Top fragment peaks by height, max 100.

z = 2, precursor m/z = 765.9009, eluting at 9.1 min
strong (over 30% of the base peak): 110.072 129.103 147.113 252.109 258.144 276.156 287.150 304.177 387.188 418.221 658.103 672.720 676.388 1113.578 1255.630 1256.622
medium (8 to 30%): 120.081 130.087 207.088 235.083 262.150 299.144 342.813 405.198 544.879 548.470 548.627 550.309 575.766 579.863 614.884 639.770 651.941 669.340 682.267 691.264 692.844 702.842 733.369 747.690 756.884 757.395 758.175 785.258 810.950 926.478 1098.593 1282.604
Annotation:
147.113 → y1 +K
276.156 → y2 +E
405.198 → y3 +E
1113.578 → y10
304.177 → b2 +FR
418.221 → b3 +N
669.340 → b6 +PPG
926.478 → b8 +KE
1255.630 → b11 +SLE
692.844 → b12++ +E
129.103 → y1-H2O
130.087 → y1-NH3
258.144 → y2-H2O
387.188 → y3-H2O
287.150 → b2-NH3
756.884 → parent-H2O++
757.395 → parent-NH3++
120.081 → imm(F)
First choice: FRNPPGKESLEEK
ID confidence: 99%
Modifications: none; Calculated monoisotopic mass: 1529.7838 Da; Error: +2.2 ppm; Bond coverage: 7 of 12; Protein match: Cell cycle control protein 50A (Tmem30a, Q8VEK0); Position in protein: 216-228; Taxon: Mus musculus

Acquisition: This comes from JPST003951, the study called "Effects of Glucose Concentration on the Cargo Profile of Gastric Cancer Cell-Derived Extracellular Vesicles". organism=Mus musculus. The sample: strain: GAN-KP gastric cancer cells; material: extracellular vesicles from conditioned medium. enzyme=trypsin. Acquisition was done on Q Exactive.